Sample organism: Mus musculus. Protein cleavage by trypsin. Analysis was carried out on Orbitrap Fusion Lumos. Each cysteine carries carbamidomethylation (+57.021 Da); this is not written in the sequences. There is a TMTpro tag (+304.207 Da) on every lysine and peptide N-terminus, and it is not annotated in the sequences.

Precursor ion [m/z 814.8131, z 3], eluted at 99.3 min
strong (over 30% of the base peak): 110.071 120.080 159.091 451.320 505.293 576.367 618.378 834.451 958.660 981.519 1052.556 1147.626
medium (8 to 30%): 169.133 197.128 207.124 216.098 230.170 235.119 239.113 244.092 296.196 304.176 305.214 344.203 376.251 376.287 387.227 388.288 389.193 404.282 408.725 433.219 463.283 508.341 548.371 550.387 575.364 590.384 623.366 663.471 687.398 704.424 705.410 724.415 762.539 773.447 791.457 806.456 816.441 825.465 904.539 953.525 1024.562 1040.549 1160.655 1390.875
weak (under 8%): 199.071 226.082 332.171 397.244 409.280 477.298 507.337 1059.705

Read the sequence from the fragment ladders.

For the precursor at m/z 814.8131 in charge state 3+, the neutral mass is 2441.417 Da.

y ladder, read from the C-terminal end, beginning with water plus a proton (19.018):
y1 451.320: +432.302 = K(+304.21)
y2 550.387: +99.067 = V
y3 663.471: +113.084 = L/I
y4 762.539: +99.068 = V
y6 958.660: +196.121 = perhaps P + V (order unknown)
y7 1059.705: +101.045 = T
y? 1390.875: +331.170 = a gap that this step does not resolve
What remains between the final y ion and the whole peptide (MH+)? 1051.55 = a gap that this step does not resolve

b series, read from the N-terminus, beginning at a proton (1.007):
b1 376.251: +375.244 = A with the terminal +304.21
b2 505.293: +129.042 = E
b3 618.378: +113.085 = L/I
b4 705.410: +87.032 = S
b5 834.451: +129.041 = E
b6 981.519: +147.068 = F
b7 1052.556: +71.037 = A

So far the sequence reads AELSEFA[331.170 Da]T[196.121 Da]VLVK, with masses in place of the unread parts. Mass does not tell L from I, so L stands for either.

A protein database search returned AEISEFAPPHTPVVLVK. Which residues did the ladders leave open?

PPH weighs 331.164, for the gap of 331.170.
PV weighs 196.121, for the gap of 196.121.
Peptide mass: 2441.418 Da (calculated).

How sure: 0.99
Marked peaks:
- 834.451: b5
- 1052.556: b7
- 981.519: b6
- 451.320: y1
- 505.293: b2
- 958.660: y6
- 120.080: imm F
- 618.378: b3
- 110.071: imm H
- 550.387: y2
- 663.471: y3
- 305.214: whole tag
- 235.119: int. PH
- 705.410: b4
- 762.539: y4
- 376.251: b1
- 296.196: int. PVV
- 197.128: int. PV
- 816.441: b5-H2O
- 806.456: a5
- 239.113: int. HT
- 169.133: int. PV-CO
- 1390.875: y10
- 433.219: int. PPHT
- 687.398: b4-H2O
- 207.124: int. PH-CO
- 1024.562: a7
- 590.384: a3
- 397.244: int. TPVV
- 332.171: int. PPH
- 409.280: int. PVVL
- 477.298: a2
- 1059.705: y7
Apparently also in the isolation window: SALQSINEWASQTTDGK (3+), giving b2 463.283, y2 508.341, b3 576.367, y3 623.366, b4 704.424, y4 724.415, b5 791.457, y5 825.465, b6 904.539, y6 953.525, y7 1040.549, b8 1147.626